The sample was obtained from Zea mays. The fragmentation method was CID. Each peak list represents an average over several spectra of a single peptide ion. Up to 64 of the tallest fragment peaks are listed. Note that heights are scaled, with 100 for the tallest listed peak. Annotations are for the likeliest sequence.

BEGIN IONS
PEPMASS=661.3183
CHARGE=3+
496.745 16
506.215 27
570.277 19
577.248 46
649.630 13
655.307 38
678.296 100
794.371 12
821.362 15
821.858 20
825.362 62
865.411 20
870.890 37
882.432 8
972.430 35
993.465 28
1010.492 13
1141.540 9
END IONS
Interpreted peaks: 506.215 y4, 577.248 y5 +A, 678.296 y6 +T, 825.362 y7 +F, 972.430 y8 +F, 821.362 y14^2+, 870.890 y15^2+ +V, 882.432 b8, 1010.492 b9 +Q, 794.371 b7-17, 865.411 b8-17, 993.465 b9-17, 496.745 b9-18^2+, 570.277 b10-18^2+, 655.307 parent-18^3+, 821.858 y14^2+ 13C
Proposed peptide: QLVFDHAAQFFTASDER
Confidence: 99%
Molecular formula: C89H128N24O28; Cleavages seen: 8 of 16; Stretches of unproven order: Q1-L2, F4-A8, S14-R17